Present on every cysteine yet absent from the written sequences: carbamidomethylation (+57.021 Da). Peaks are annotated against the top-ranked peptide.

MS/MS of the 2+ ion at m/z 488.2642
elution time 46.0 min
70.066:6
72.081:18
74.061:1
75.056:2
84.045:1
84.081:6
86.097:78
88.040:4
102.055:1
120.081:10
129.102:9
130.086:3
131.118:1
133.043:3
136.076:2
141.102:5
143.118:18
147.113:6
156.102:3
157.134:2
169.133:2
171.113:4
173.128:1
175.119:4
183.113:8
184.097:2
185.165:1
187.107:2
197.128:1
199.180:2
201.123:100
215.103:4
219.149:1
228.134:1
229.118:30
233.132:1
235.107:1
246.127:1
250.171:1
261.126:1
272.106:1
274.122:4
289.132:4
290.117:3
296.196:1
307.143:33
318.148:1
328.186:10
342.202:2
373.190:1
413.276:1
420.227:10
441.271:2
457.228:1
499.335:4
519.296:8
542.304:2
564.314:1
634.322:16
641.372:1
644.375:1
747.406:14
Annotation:
72.081 Imm-V
84.081 Imm-K-NH3
86.097 Imm-L/I
88.040 a1
129.102 y1-H2O
130.086 y1-NH3
133.043 Imm-C(cam)
147.113 y1
187.107 internal-DV-CO
201.123 a2
215.103 internal-DV
229.118 b2
246.127 internal-IC-CO
274.122 internal-IC
289.132 y2-H2O
290.117 y2-NH3
307.143 y2
328.186 internal-LDV
342.202 b3
373.190 internal-VIC
420.227 y3
441.271 internal-LLDV
457.228 b4
519.296 y4
634.322 y5
747.406 y6
Peptide: DLLDVICK - near certain
Modified residues: only the fixed ones
Elemental formula: C42H74N10O14S
Precursor mass error: +3.3 ppm
Explained intensity: 79%
Cleavages seen: 6 of 7
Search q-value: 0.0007
Species: Acetivibrio thermocellus

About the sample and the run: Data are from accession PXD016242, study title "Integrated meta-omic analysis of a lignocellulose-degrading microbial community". Sample conditions: organism: SEM1b microbial consortium (Ruminiclostridium thermocellum, Coprothermobacter proteolyticus, Methanothermobacter thermautotrophicus and others); material: cells from culture; medium: spruce cellulose medium; time: 23 h. Digestion was done with trypsin. Precursors were fragmented using HCD; instrument: Q Exactive.